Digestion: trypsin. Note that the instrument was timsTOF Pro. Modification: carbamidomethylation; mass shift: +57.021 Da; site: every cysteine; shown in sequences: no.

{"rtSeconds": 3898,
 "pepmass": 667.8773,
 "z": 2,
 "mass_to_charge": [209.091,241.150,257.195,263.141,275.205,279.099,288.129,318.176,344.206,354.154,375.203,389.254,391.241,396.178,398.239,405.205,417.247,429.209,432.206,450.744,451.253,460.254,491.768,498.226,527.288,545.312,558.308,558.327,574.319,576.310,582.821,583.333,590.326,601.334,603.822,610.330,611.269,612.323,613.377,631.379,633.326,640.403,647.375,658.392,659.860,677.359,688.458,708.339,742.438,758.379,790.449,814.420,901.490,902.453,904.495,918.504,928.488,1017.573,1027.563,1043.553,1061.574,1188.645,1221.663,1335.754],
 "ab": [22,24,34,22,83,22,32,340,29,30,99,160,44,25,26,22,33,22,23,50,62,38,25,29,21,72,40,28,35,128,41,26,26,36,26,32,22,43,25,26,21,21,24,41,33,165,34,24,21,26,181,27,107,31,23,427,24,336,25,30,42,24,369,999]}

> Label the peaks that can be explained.
257.195 (y2-H2O), 275.205 (y2), 318.176 (b3), 375.203 (internal FVQ), 389.254 (a4), 417.247 (b4), 450.744 (y7-H2O²⁺), 527.288 (b5-H2O), 545.312 (b5), 558.308 (y4-H2O), 574.319 (y9-NH3²⁺), 576.310 (y4), 582.821 (y9²⁺), 658.392 (b6), 677.359 (y5), 790.449 (y6), 901.490 (y7-NH3), 918.504 (y7), 928.488 (b8-NH3), 1017.573 (y8), 1188.645 (b10), 1221.663 (y10)

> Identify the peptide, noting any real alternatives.
  IGFVQLTWDKK: confident, 99%

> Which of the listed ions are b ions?
b3, b4, b5, b6 and b10.